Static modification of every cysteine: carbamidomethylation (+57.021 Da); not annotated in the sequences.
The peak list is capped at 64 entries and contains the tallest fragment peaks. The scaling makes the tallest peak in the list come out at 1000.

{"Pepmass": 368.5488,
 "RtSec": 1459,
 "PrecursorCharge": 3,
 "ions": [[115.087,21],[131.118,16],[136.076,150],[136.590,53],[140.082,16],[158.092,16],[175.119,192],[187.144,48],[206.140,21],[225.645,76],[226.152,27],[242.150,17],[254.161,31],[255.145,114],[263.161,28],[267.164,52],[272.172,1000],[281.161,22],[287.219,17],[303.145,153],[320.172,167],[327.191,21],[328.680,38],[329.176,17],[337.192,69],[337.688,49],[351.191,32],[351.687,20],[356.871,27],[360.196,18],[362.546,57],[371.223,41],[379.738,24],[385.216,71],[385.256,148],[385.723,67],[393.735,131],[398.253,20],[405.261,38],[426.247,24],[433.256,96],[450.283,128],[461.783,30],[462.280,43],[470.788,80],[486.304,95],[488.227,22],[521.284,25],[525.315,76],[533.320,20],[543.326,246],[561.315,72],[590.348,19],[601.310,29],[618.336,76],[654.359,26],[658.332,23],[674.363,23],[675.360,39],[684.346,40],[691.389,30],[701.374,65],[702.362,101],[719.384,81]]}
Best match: YRLQGTIPR
P(correct): 99%
Lower-ranked matches: none
Modified residues: none
Elemental formula: C49H82N16O13
Theoretical neutral mass: 1102.6247 Da
Error: -0.1 ppm
Matched intensity: 74%
Precursor neutral mass: 1102.625 Da
Order not shown by the fragments: none
Peak annotations: 136.08 is imm(Y) | 136.59 is y2++ | 158.09 is y1-NH3 | 175.12 is y1 | 242.15 is internal LQ | 254.16 is y2-H2O | 255.15 is y2-NH3 | 263.16 is y5-H2O++ | 272.17 is y2 | 281.16 is b4++ | 303.15 is b2-NH3 | 320.17 is b2 | 327.19 is y6-H2O++ | 351.19 is b6-H2O++ | 360.20 is b6++ | 362.55 is p-H2O+++ | 385.26 is y3 | 398.25 is internal RLQ | 405.26 is a3 | 433.26 is b3 | 461.78 is y8-H2O++ | 462.28 is y8-NH3++ | 470.79 is y8++ | 486.30 is y4 | 525.32 is y5-H2O | 533.32 is a4 | 543.33 is y5 | 561.32 is b4 | 601.31 is b5-NH3 | 618.34 is b5 | 654.36 is y6-NH3 | 691.39 is a6 | 701.37 is b6-H2O | 702.36 is b6-NH3 | 719.38 is b6

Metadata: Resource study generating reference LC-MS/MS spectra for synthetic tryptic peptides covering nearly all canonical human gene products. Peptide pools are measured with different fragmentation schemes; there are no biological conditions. Recorded for this sample: run type: standard. MS/MS fragmentation: HCD. Sample: chemically synthesised peptides.